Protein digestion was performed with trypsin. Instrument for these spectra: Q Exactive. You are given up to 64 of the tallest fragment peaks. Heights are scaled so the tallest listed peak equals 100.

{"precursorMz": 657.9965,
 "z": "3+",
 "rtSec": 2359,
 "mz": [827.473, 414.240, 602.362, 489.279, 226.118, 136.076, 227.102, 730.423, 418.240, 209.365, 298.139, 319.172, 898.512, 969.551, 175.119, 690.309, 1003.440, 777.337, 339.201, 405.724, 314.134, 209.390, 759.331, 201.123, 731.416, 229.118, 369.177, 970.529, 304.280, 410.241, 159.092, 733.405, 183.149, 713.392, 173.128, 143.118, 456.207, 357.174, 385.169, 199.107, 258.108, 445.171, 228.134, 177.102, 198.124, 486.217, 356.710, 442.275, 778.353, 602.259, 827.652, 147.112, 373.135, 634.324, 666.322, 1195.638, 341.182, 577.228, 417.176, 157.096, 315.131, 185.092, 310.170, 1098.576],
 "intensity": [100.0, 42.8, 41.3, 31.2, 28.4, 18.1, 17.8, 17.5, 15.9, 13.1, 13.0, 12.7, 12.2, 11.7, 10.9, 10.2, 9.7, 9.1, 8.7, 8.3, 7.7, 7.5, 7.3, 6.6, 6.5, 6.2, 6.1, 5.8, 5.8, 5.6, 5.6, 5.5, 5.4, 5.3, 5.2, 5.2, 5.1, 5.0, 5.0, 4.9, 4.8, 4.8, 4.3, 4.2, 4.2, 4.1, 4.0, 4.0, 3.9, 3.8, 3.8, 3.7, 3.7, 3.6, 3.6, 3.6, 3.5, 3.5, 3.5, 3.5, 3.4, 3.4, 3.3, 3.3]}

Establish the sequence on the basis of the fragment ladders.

The precursor appears at m/z 657.9965 with charge 3+; its neutral mass is 1970.968 Da.

Beginning at water plus a proton (19.018), read the y ions from the C-terminus:
y1 175.119: +156.101 = R
y3 319.172: +144.053 = possibly G + S (order not shown)
y4 418.240: +99.068 = V
y5 489.279: +71.039 = A
y6 602.362: +113.083 = L/I
y7 730.423: +128.061 = Q
y8 827.473: +97.050 = P
y9 898.512: +71.039 = A
y10 969.551: +71.039 = A
y11 1098.576: +129.025 = E
y12 1195.638: +97.062 = P
Beyond the last y ion, up to the whole peptide (MH+): 776.34 = residues left unassigned

b series | from N-terminus | start H+ (1.007):
b2 229.118: +228.111 = possibly D + L/I, or E + V, or M + P (order not shown)
b3 357.174: +128.056 = Q
b4 486.217: +129.043 = E
b6 690.309: +204.092 = possibly F + G (order not shown)
b7 777.337: +87.028 = S
b9 1003.440: +226.103 = possibly E + P (order not shown)

Sequence with mass gaps: (228.111 Da)QE(204.092 Da)SPEAAPQLAV(144.053 Da)R. Any L could be I.

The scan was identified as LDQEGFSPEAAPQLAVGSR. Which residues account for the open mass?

Gap 228.111 -> LD (228.111)
Gap 204.092 -> GF (204.090)
Gap 144.053 -> GS (144.053)
Calculated mass 1970.970 Da; observed 1970.968 Da.

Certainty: 99%
Matched peaks: y8+ 827.473, y8++ 414.240, y6+ 602.362, y5+ 489.279, internal PQ 226.118, internal PE 227.102, y7+ 730.423, y4+ 418.240, internal PEA 298.139, y3+ 319.172, y9+ 898.512, y10+ 969.551, y1+ 175.119, b6+ 690.309, b9+ 1003.440, b7+ 777.337, internal PQL 339.201, y8-NH3++ 405.724, internal SPE 314.134, b7-H2O+ 759.331, a2+ 201.123, b2+ 229.118, internal PEAA 369.177, internal APQL 410.241, y7-NH3+ 713.392, b3+ 357.174, internal SPEA 385.169, internal PE-CO 199.107, internal QE 258.108, internal AVG 228.134, internal PQ-CO 198.124, b4+ 486.217, y7-H2O++ 356.710, internal DQE 373.135, y12+ 1195.638, internal VG 157.096, internal QEG 315.131, internal SP 185.092, y11+ 1098.576